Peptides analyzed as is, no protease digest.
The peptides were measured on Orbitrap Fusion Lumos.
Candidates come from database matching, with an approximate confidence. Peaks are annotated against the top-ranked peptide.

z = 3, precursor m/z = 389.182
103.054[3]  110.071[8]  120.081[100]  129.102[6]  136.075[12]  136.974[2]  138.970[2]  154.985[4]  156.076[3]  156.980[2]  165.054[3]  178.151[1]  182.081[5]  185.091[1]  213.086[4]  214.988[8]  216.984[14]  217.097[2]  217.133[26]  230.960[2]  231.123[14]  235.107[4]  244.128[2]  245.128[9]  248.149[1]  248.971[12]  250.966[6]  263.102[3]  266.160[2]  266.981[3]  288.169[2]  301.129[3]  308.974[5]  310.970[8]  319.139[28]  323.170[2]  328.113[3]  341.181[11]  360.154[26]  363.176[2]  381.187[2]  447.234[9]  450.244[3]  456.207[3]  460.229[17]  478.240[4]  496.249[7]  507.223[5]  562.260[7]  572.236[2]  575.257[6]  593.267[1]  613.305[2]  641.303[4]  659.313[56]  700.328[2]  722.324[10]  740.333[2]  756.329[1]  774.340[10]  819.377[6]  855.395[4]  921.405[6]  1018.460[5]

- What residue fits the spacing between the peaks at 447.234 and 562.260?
  The observed gap, 115.026, agrees with the residue mass of aspartate (D), 115.027.

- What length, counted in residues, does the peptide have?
  Residue count: 9.

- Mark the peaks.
  imm(H) at 110.07, imm(F) at 120.08, imm(Y) at 136.08, y1 at 182.08, int(DP-CO) at 185.09, int(DP) at 213.09, a2 at 217.13, int(FD-CO) at 235.11, int(DK) at 244.13, b2 at 245.13, int(FD) at 263.10, int(KH) at 266.16, y2-H2O at 301.13, y2 at 319.14, int(DPD) at 328.11, int(PDK) at 341.18, int(PFD) at 360.15, int(DKH) at 381.19, y3 at 447.23, int(DPDK) at 456.21, int(PDKH) at 478.24, b4 at 507.22, y4 at 562.26, int(PFDPD) at 572.24, y5-H2O at 641.30, y5 at 659.31, int(PFDPDK) at 700.33, y6-H2O at 756.33, y6 at 774.34, y7 at 921.41, y8 at 1018.46

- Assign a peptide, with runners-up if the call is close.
  FPFDPDKHY
Confidence: confident

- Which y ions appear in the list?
  y1, y2, y3, y4, y5, y6, y7 and y8.

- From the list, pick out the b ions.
  b2 and b4.

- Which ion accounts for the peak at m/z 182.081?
  It is y1 at m/z 182.081: the last residue (Y), charge 1+.